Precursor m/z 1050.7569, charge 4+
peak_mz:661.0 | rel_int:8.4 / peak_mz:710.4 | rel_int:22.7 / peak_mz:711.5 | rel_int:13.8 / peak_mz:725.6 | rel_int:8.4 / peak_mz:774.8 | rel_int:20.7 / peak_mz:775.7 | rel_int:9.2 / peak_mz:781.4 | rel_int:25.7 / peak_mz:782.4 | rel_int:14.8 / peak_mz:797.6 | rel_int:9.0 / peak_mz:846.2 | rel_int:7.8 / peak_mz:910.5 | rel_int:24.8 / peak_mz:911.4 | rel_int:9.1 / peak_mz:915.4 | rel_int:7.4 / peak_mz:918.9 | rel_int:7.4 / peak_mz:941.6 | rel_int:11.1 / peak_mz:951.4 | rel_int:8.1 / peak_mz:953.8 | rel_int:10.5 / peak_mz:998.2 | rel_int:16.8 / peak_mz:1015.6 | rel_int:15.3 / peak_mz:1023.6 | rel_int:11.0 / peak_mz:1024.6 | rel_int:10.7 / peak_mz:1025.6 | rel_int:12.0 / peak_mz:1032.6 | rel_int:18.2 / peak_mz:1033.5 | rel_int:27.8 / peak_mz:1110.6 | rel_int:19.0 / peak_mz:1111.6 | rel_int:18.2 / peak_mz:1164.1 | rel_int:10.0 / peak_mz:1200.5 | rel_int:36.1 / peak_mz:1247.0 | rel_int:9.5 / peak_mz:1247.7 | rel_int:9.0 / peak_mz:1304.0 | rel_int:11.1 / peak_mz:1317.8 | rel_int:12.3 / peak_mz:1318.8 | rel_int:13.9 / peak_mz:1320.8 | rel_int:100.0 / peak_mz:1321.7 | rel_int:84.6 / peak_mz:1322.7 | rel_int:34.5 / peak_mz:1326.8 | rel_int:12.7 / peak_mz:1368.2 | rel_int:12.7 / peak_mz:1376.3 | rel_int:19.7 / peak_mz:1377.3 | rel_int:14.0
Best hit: NPFNKPN(+0.98)IETGENHNGQSISNENDVKPISIEAPQFYR picked at isotope +1 [50%] or NPFNKPNIETGENHNGQSISNENDVKPISIEAPQ(+0.98)FYR picked at isotope +1 [10%]
Precursor neutral mass: 4198.998 Da (M+1 peak)
What each peak is, assuming the first: 661.0 (y_11^2 or b_18^3), 710.4 (y_5), 711.5 (y_5 13C), 781.4 (y_6), 782.4 (y_6 13C), 797.6 (b_14^2), 910.5 (y_7), 911.4 (y_7 13C), 915.4 (y_24^3), 1023.6 (y_8), 1110.6 (y_9 or y_19^2), 1200.5 (y_32^3), 1247.0 (y_22^2), 1304.0 (y_23^2), 1317.8 (b_24-18^2), 1320.8 (y_11), 1321.7 (y_11 13C), 1326.8 (b_24^2), 1376.3 (b_25^2)

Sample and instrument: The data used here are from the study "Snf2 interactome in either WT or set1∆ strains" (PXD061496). Organism: Saccharomyces cerevisiae. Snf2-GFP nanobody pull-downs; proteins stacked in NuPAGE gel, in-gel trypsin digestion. Conditions of this sample: material: Snf2-GFP affinity purification; extract: GFP nanobody pull-down, in-gel trypsin digest. Proteins were proteolysed with trypsin. Tandem mass spectra were obtained on Orbitrap Fusion. Low-resolution MS/MS; allow 0.5 m/z on fragment masses.